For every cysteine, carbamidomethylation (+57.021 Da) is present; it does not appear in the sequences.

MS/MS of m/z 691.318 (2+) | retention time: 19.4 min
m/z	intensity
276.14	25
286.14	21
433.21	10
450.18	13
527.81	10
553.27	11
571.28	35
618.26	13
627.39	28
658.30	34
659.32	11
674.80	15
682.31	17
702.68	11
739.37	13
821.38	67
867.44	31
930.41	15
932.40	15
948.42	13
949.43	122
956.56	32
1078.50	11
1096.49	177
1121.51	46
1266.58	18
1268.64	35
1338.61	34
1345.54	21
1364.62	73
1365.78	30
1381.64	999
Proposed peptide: N[Deamidated]GLFQYSHGTEK (prob. 95%)
Mods: deamidation on N1 | Chemical formula: C61H88N16O21 | Theoretical neutral mass: 1380.6310 Da | Explained intensity: 29% | Cleavages seen: 8 of 11 | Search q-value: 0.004 | From protein: O-methyltransferase (PDIGIT_LOCUS1980, A0A9W4XEI6) | Location: 166-177 | Taxon: Periconia digitata | Precursor neutral mass: 1380.621 Da
Ions assigned: 286.14: b3 | 433.21: b4 | 553.27: y5-H2O | 571.28: y5 | 618.26: b11++ | 658.30: y6 | 682.31: precursor-H2O++ | 821.38: y7 | 930.41: b8-H2O | 932.40: y8-NH3 | 948.42: b8 | 949.43: y8 | 1078.50: y9-H2O | 1096.49: y9 | 1266.58: y11

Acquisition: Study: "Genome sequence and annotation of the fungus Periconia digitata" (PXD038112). Sample organism: Periconia digitata. Experimental condition: strain: Y3 (CNCM I-4278); material: mycelium. The peptides result from digestion with trypsin. Measured on timsTOF Pro.